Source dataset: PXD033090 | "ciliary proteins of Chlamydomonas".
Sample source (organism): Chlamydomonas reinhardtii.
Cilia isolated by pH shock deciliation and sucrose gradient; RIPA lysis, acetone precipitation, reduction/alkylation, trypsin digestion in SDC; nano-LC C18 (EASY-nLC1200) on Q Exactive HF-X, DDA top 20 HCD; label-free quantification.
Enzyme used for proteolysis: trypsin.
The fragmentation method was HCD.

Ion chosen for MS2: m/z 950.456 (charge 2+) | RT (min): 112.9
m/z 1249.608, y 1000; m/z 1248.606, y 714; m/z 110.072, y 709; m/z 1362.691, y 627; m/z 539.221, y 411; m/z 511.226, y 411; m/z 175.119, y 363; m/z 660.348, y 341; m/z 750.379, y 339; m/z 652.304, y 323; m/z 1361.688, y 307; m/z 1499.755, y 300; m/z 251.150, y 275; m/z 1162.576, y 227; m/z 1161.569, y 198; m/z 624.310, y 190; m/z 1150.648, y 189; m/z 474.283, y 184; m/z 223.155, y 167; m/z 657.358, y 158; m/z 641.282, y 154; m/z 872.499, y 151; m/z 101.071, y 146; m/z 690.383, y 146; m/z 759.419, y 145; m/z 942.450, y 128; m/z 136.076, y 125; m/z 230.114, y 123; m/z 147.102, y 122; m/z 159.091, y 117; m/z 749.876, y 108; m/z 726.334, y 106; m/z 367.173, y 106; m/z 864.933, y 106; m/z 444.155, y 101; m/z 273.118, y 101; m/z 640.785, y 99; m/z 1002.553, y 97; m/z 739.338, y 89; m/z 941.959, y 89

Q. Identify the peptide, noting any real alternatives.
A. GDTQHLSC(+57.02)ELVGEWLR - near certain

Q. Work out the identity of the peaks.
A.
- 175.119: y1
- 474.283: y3
- 660.348: y5
- 759.419: y6
- 872.499: y7
- 1161.569: y9
- 1248.606: y10
- 1361.688: y11
- 749.876: y12++
- 539.221: b5
- 652.304: b6
- 739.338: b7
- 640.785: b12-NH3++
- 511.226: a5
- 624.310: a6
- 223.155: int HL-CO
- 230.114: int TQ
- 251.150: int HL
- 367.173: int TQH
- 101.071: immonium Q
- 110.072: immonium H
- 159.091: immonium W
- 641.282: b12-NH3++ M+1
- 1162.576: y9 M+1
- 1249.608: y10 M+1

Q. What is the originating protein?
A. Calcium-transporting ATPase (CHLRE_02g145100v5, A0A2K3E3U6), residues 885 to 900.